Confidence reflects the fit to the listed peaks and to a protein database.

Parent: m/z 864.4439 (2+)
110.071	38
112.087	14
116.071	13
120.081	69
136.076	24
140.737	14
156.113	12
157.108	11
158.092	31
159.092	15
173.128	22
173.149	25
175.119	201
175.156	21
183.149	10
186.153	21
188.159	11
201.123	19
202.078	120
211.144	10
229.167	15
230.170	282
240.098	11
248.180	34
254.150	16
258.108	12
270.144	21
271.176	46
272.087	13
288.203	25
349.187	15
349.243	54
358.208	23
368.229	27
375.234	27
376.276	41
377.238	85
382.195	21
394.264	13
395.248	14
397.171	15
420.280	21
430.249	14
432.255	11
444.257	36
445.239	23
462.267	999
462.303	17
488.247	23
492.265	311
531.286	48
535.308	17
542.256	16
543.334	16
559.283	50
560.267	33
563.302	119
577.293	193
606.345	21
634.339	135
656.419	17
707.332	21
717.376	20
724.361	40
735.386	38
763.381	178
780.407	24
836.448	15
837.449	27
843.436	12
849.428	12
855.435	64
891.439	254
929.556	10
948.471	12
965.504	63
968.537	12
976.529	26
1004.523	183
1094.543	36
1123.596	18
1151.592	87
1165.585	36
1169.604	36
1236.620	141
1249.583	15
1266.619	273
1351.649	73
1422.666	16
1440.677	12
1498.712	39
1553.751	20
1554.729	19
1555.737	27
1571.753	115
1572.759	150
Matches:
* (tmt)-FDAAEQLFN(deam)SSIR 0.99
Modifications: a TMT 6/10/11-plex tag on the N-terminus and deamidation on N9 | Mass error: +0.2 ppm | Matched intensity: 78% | Bonds covered: 12 of 12 | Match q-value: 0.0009 | From protein: Taurine catabolism dioxygenase TauD (EU348_10555, A0A411DMK7) | Residues: 252-264 | Observed mass: 1726.873 Da | Stretches of unproven order: none
Peak annotations: 112.087 = imm. R-NH3, 120.081 = imm. F, 157.108 = y1-H2O, 158.092 = y1-NH3, 173.128 = SI-CO internal, 175.119 = y1, 201.123 = SI internal, 230.170 = cleaved tag, 240.098 = EQ-H2O internal, 258.108 = EQ internal, 271.176 = y2-NH3, 288.203 = y2, 349.243 = a1, 358.208 = y3-NH3, 375.234 = y3, 377.238 = b1, 444.257 = y4-H2O, 445.239 = y4-NH3, 462.267 = y4, 492.265 = b2, 535.308 = a3, 559.283 = y5-H2O, 560.267 = y5-NH3, 563.302 = b3, 577.293 = y5, 606.345 = a4, 634.339 = b4, 707.332 = y6-NH3, 724.361 = y6, 735.386 = a5, 763.381 = b5, 837.449 = y7, 855.435 = precursor-H2O++, 891.439 = b6, 948.471 = y8-NH3, 965.504 = y8, 976.529 = a7, 1004.523 = b7, 1094.543 = y9, 1123.596 = a8, 1151.592 = b8, 1165.585 = y10, 1236.620 = y11, 1249.583 = b9-NH3, 1266.619 = b9, 1351.649 = y12, 1422.666 = b11-H2O, 1440.677 = b11

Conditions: Sample species: Chryseobacterium sp. P567. Experimental condition: strain: WX1; material: cells; time: 24 h; medium: doxycycline degradation medium. Digested with trypsin. Instrument = Orbitrap Exploris 480; fragmentation = HCD.